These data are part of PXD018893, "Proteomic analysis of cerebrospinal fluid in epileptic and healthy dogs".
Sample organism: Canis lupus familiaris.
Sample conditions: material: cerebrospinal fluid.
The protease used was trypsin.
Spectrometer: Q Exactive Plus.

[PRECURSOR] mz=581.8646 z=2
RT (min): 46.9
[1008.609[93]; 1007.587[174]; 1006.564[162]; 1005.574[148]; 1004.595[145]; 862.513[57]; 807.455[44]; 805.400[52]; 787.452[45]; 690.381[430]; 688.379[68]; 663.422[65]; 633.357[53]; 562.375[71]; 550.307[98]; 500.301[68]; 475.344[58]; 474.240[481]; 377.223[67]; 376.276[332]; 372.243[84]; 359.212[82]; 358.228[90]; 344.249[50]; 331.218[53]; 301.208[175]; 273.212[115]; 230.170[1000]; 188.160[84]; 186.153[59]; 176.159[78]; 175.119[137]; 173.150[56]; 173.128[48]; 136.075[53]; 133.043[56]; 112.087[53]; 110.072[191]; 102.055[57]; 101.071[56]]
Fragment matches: y1 +K[TMT6plex] (376.276), y2 +V (475.344), y3 +S (562.375), y4 +T (663.422), y6 +AQ (862.513), b1 +[TMT6plex]-A (301.208), b2 +A (372.243), b3 +Q (500.301), b5 +TS (688.379), b6 +V (787.452), a1 (273.212), a2 (344.249), Q immonium (101.071), cleaved tag (230.170)
Best hit: [TMT6plex]-AAQTSVK[TMT6plex]
Estimated confidence: confident, 99%
Next best: n/a
Modifications: a TMT 6/10/11-plex tag on the N-terminus and a TMT 6/10/11-plex tag on K7 | Chemical formula: C45[13C]8H93N11[15N]2O15 | Calculated monoisotopic mass: 1161.7123 Da | Intensity explained: 42% | Residues the ladder does not order: none